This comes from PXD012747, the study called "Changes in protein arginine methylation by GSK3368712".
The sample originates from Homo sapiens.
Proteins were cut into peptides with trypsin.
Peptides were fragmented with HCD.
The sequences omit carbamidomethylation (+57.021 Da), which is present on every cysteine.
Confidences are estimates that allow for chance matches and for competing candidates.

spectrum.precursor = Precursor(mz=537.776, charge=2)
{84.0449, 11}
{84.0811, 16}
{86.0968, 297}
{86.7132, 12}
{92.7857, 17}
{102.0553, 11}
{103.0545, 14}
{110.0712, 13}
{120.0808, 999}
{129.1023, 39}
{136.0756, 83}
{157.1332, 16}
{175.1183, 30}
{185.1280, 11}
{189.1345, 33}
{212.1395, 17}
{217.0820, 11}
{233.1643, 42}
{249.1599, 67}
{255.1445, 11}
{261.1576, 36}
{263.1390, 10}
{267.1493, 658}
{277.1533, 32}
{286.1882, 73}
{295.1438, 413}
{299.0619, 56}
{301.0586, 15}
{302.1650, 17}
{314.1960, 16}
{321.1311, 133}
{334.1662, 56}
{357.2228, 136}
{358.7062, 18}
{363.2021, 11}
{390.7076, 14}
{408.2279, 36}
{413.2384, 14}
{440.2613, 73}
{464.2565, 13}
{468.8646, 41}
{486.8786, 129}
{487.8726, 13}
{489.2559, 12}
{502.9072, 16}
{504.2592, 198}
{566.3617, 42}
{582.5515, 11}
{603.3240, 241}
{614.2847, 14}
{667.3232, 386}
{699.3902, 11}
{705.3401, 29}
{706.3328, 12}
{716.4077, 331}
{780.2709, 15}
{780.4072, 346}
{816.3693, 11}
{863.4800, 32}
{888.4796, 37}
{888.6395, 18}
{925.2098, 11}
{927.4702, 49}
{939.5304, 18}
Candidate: FFLYM(+15.99)APR(+14.02)
P(correct): 99%
Modified residues: oxidation on M5 and methylation on R8
Chemical formula: C53H75N11O11S
Matched intensity: 83%
Backbone bonds with an ion: 7 of 7
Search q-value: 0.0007
Protein match: Isoform 2 of Activating transcription factor 7-interacting protein 1 (ATF7IP, Q6VMQ6-2)
Species: Homo sapiens
Residues whose order the peaks leave open: none
Annotation: 86.0968 -> immonium L/I, 120.0808 -> immonium F, 136.0756 -> immonium Y, 189.1345 -> y1, 233.1643 -> internal FL-CO, 249.1599 -> internal LY-CO, 261.1576 -> internal FL, 267.1493 -> a2, 277.1533 -> internal LY, 286.1882 -> y2, 295.1438 -> b2, 302.1650 -> y5-CH4SO^2, 334.1662 -> y5^2, 357.2228 -> y3, 358.7062 -> y6-CH4SO^2, 390.7076 -> y6^2, 408.2279 -> b3, 440.2613 -> y4-CH4SO, 504.2592 -> y4, 603.3240 -> y5-CH4SO, 667.3232 -> y5, 716.4077 -> y6-CH4SO, 780.4072 -> y6, 863.4800 -> y7-CH4SO, 927.4702 -> y7